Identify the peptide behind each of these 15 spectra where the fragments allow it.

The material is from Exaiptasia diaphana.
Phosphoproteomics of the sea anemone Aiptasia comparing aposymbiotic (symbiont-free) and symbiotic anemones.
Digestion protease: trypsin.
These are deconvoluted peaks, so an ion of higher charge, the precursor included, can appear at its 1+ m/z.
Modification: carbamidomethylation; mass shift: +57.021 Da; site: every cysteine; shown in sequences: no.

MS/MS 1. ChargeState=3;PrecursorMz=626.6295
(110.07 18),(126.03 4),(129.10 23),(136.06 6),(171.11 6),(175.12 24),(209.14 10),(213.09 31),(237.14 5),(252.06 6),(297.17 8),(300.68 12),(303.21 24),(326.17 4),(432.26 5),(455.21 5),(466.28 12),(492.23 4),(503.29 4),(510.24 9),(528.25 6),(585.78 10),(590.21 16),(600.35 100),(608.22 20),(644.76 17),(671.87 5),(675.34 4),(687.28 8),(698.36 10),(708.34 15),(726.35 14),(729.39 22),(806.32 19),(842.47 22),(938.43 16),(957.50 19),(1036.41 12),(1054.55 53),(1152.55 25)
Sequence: RAS[Phospho]GSSPTPDIEPAEKR
Confidence: 0.45
Next best: RASGSS[Phospho]PTPDIEPAEKR (prob. 0.40); RASGS[Phospho]SPTPDIEPAEKR (prob. 0.15)
Fragment ions (first sequence): 600.35 is y5, 1054.55 is y9, 213.09 is internal PD, 175.12 is y1, 303.21 is y2, 729.39 is y6, 842.47 is y7, 608.22 is b6-18, 957.50 is y8, 806.32 is b8-18, 938.43 is b10-98, 726.35 is b8-98, 1036.41 is b10, 300.68 is y5^2, 297.17 is b3-98, 528.25 is b6-98, 432.26 is y3, 455.21 is internal PDIE, 326.17 is internal PDI, 503.29 is y4

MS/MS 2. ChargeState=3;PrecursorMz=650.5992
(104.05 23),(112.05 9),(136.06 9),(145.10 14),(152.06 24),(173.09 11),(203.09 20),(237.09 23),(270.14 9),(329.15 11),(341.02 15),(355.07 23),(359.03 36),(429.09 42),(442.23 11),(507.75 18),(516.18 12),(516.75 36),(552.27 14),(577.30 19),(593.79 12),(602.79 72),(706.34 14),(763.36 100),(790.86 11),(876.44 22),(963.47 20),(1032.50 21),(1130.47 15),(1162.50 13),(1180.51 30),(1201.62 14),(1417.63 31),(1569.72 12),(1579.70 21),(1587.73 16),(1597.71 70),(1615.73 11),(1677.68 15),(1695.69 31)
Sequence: EHKQEWNNNPAS[Phospho]PTMS
Confidence: 0.55
Fragment ions: 1695.69 is b14-18, 1417.63 is b12-98, 1180.51 is b9, 237.09 is y2, 104.05 is Imm-M, 1162.50 is b9-18, 1615.73 is b14-98

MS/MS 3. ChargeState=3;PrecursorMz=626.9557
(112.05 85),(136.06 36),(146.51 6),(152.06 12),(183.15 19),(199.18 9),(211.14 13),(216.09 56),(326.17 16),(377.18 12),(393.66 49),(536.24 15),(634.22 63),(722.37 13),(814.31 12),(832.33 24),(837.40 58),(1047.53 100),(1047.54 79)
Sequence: HS[Phospho]ITDPTPIDLFEADK
Confidence: 0.80
Next best: HSIT[Phospho]DPTPIDLFEADK (prob. 0.10)
Fragment ions (first sequence): 1047.53 is y9, 634.22 is b5, 837.40 is y7, 832.33 is b7, 183.15 is internal PI-28, 326.17 is internal PID, 536.24 is b5-98, 211.14 is internal PI, 722.37 is y6, 814.31 is b7-18

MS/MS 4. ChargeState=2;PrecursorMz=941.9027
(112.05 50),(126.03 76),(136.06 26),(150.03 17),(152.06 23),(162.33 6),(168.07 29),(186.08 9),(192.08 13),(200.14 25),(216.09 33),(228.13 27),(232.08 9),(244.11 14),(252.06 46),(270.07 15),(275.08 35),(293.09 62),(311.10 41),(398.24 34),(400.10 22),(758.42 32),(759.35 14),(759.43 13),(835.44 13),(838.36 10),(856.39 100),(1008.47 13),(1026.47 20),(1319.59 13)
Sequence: NLSSGNSVTS[Phospho]PPPS[Phospho]PGPK
Confidence: 0.75
Next best: NLSSGNSVT[Phospho]SPPPS[Phospho]PGPK (prob. 0.10)
Fragment ions (first sequence): 856.39 is y8, 398.24 is y4, 758.42 is y8-98, 228.13 is b2, 200.14 is a2, 1026.47 is b11-98, 759.35 is b8, 759.43 is y8-98+i, 838.36 is y8-18

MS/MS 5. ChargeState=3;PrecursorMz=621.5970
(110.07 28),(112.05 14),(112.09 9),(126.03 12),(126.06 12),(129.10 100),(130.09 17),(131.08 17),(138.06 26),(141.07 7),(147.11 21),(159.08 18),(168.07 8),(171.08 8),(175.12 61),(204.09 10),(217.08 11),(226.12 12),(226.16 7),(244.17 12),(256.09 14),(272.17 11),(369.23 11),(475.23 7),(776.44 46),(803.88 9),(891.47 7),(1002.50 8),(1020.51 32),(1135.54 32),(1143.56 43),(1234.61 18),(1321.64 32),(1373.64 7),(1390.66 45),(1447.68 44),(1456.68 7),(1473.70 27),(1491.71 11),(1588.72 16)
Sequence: ASDTS[Phospho]SVDEDKETSRR
Confidence: 0.55
Next best: ASDT[Phospho]SSVDEDKETSRR (prob. 0.25); ASDTSS[Phospho]VDEDKETSRR (prob. 0.15)
Fragment ions (first sequence): 175.12 is y1, 776.44 is y6, 1390.66 is y12-98, 1321.64 is y11, 1135.54 is y9, 1020.51 is y8, 159.08 is b2, 1234.61 is y10, 131.08 is a2, 256.09 is b3-18, 1491.71 is y13-98, 217.08 is internal DT, 803.88 is y14-98^2, 112.09 is Imm-R-17, 1002.50 is y8-18, 891.47 is y7, 141.07 is b2-18

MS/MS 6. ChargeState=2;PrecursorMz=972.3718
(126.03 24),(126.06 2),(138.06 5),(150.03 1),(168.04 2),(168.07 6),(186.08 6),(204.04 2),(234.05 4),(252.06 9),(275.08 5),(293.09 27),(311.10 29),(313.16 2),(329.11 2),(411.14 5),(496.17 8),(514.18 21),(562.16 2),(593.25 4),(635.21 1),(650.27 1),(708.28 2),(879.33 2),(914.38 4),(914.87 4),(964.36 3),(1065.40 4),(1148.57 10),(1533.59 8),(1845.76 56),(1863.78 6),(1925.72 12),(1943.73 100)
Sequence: SRS[Phospho]PAANDNQDDSRDTD
Confidence: 0.65
Next best: S[Phospho]RSPAANDNQDDSRDTD (prob. 0.25)
Fragment ions (first sequence): 1943.73 is prec, 1533.59 is y14, 411.14 is b3, 1065.40 is y9, 593.25 is y5, 879.33 is b8, 313.16 is b3-98, 708.28 is y6, 650.27 is b6

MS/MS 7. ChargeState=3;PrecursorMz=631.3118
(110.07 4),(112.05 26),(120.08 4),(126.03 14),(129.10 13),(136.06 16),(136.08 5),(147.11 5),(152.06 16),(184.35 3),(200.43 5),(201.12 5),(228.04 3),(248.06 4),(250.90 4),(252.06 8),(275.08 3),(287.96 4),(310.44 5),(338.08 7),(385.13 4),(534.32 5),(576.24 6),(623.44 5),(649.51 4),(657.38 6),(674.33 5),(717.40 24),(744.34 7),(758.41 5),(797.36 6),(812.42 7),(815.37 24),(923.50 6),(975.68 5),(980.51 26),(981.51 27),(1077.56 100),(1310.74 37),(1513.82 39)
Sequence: TPS[Phospho]PLPAAPPAYDTSAKK
Confidence: 0.60
Next best: T[Phospho]PSPLPAAPPAYDTSAKK (prob. 0.30)
Fragment ions (first sequence): 1077.56 is y10, 981.51 is y9+i, 980.51 is y9, 815.37 is b8, 717.40 is b8-98, 129.10 is y1-18, 812.42 is y7, 744.34 is b7, 576.24 is b5, 797.36 is b8-18, 147.11 is y1, 534.32 is y5, 136.08 is Imm-Y

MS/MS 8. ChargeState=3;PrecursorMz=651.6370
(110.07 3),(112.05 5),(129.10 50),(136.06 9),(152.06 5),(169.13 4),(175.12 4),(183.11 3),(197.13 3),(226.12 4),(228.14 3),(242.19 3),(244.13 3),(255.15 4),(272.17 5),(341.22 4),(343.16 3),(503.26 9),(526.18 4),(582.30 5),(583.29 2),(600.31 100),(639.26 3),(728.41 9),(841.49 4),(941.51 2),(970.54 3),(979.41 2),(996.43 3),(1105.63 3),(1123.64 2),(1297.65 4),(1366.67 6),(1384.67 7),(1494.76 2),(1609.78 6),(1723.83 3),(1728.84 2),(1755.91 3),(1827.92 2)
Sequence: INDKSS[Phospho]EEELKPSGSPR
Confidence: 0.70
Next best: INDKS[Phospho]SEEELKPSGSPR (prob. 0.30)
Fragment ions (first sequence): 600.31 is y6, 503.26 is y5, 728.41 is y7, 1384.67 is y13-98, 582.30 is y6-18, 272.17 is y2, 175.12 is y1, 1297.65 is y12-98, 841.49 is y8, 255.15 is y2-17, 244.13 is internal DK, 228.14 is b2, 242.19 is internal LK, 970.54 is y9, 343.16 is b3, 583.29 is y6-17

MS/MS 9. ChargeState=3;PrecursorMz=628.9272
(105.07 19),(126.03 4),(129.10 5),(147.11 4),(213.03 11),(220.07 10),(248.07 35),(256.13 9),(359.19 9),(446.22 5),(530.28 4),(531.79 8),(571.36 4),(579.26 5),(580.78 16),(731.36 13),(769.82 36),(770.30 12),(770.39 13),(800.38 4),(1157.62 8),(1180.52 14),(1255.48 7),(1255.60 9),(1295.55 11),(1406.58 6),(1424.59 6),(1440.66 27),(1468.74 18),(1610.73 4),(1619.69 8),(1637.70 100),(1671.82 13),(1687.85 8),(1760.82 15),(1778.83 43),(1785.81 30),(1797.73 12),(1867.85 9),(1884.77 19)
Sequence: SCVNEDGPKS[Phospho]PTSSPDK
Confidence: 0.98
Mods: phosphorylation on S10 | Formula: C72H118N21O34PS | Mass error: -0.6 ppm | Residues the ladder does not order: G7-S10, P11-S13, P15-D16
Fragment ions: 1637.70 is y15, 769.82 is y14^2, 248.07 is b2, 1440.66 is y14-98, 1884.77 is prec, 1180.52 is y11, 731.36 is y7, 1797.73 is y16, 1295.55 is y12, 220.07 is a2, 359.19 is y3, 1619.69 is y15-18, 1406.58 is y13-18, 1424.59 is y13, 129.10 is y1-18, 446.22 is y4, 800.38 is y8-98, 147.11 is y1

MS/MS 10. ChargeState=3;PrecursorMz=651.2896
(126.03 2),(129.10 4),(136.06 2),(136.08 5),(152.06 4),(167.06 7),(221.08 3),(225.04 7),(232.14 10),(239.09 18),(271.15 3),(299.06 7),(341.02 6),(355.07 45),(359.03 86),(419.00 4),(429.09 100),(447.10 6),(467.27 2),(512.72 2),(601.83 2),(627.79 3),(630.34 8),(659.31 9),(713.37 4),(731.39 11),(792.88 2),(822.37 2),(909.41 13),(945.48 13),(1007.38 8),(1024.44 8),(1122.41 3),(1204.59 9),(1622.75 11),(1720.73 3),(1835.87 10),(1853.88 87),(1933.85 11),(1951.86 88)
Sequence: NRPVYTVDSYDS[Phospho]KDGR
Confidence: 0.95
Mods: phosphorylation on S12 | Formula: C79H123N24O32P | Mass error: -0.2 ppm | Residues the ladder does not order: N1-R2, P3-V4, S9-D14, G15-R16
Fragment ions: 1951.86 is prec, 945.48 is b8, 909.41 is y8-98, 731.39 is b6, 1622.75 is b14-98, 232.14 is y2, 659.31 is y6-98, 630.34 is b5, 1007.38 is y8, 1024.44 is y9-98, 713.37 is b6-18, 1122.41 is y9, 271.15 is b2, 1720.73 is b14, 467.27 is b4, 512.72 is y9-98^2, 822.37 is y7-98

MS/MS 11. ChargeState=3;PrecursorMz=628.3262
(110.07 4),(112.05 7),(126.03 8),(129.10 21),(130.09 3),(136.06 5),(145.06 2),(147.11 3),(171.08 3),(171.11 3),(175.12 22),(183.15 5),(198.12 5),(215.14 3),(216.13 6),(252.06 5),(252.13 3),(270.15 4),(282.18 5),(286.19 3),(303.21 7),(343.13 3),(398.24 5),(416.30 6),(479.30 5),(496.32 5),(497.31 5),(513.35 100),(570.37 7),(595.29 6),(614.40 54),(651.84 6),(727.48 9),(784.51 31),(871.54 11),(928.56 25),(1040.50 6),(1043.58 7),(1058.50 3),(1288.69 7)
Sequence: KSS[Phospho]LVGSTDGSGLTPIKR
Confidence: 0.75
Next best: KS[Phospho]SLVGSTDGSGLTPIKR (prob. 0.25)
Fragment ions (first sequence): 513.35 is y4, 614.40 is y5, 784.51 is y7, 928.56 is y9, 175.12 is y1, 871.54 is y8, 727.48 is y6, 1288.69 is y13, 303.21 is y2, 1043.58 is y10, 216.13 is b2, 595.29 is b5, 416.30 is y3, 198.12 is b2-18, 497.31 is b5-98, 496.32 is y4-17, 398.24 is b4-98, 1058.50 is b12-98, 286.19 is y2-17, 215.14 is internal LT, 171.11 is internal GL, 145.06 is internal GS

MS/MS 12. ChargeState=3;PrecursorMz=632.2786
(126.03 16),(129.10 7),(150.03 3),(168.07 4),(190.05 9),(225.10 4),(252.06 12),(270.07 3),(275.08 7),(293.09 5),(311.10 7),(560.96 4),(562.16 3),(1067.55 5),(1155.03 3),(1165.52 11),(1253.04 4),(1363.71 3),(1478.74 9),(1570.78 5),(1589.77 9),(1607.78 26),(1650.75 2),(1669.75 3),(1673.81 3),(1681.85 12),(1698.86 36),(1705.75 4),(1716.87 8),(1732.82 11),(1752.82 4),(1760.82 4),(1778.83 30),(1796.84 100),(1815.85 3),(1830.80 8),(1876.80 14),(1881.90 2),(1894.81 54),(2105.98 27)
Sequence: KTQHHPGS[Phospho]ATS[Phospho]DKAAAK
Confidence: 0.25
Next best: KTQHHPGSAT[Phospho]S[Phospho]DKAAAK (prob. 0.15); KTQHHPGS[Phospho]AT[Phospho]SDKAAAK (prob. 0.10)
Fragment ions (first sequence): 1894.81 is prec, 1165.52 is y12-98, 129.10 is y1-18, 1650.75 is b16-98

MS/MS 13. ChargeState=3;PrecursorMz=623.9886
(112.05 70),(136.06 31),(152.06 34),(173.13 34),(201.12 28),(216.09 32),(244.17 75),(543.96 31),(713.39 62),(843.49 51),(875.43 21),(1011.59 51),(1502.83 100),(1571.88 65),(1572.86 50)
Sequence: VTS[Phospho]PSGLHPAPEFILPK
Confidence: 0.75
Next best: VTSPS[Phospho]GLHPAPEFILPK (prob. 0.15)
Fragment ions (first sequence): 1502.83 is y14, 244.17 is y2, 1571.88 is y15-98, 843.49 is y7, 1011.59 is y9, 1572.86 is y15-98+i, 173.13 is a2, 201.12 is b2

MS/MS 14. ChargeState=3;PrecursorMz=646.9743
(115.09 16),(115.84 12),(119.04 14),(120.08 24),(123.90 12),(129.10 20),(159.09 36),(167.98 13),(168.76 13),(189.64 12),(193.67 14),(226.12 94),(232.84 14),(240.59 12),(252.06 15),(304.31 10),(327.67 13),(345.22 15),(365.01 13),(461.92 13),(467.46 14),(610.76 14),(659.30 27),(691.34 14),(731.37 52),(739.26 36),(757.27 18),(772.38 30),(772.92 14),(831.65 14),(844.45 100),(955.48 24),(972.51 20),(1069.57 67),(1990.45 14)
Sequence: RNS[Phospho]TSMIPQIEQEGLR
Confidence: 0.50
Next best: RNST[Phospho]SMIPQIEQEGLR (prob. 0.25); RNSTS[Phospho]MIPQIEQEGLR (prob. 0.15)
Fragment ions (first sequence): 844.45 is y7, 226.12 is internal PQ, 1069.57 is y9, 731.37 is y6, 739.26 is b6-18, 772.38 is b7-98, 659.30 is b6-98, 955.48 is y8-17, 972.51 is y8, 757.27 is b6, 345.22 is y3

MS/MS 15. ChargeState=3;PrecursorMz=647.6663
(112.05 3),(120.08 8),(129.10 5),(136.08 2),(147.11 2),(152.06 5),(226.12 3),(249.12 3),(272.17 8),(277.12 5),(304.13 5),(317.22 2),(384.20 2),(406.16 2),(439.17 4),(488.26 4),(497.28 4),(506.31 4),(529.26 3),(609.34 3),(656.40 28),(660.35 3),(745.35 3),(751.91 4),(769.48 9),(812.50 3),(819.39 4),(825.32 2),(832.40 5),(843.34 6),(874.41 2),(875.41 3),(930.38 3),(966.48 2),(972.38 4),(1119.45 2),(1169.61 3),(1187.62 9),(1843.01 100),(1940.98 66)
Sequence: RSAS[Phospho]IYGDNKLPLEGLK
Confidence: 0.50
Next best: RS[Phospho]ASIYGDNKLPLEGLK (prob. 0.45)
Fragment ions (first sequence): 1940.98 is prec, 656.40 is y6, 769.48 is y7, 1187.62 is b11-98, 129.10 is y1-18, 832.40 is b8-98, 497.28 is b5-98, 506.31 is y9^2, 930.38 is b8, 660.35 is b6-98, 136.08 is Imm-Y, 147.11 is y1, 317.22 is y3, 384.20 is b4-98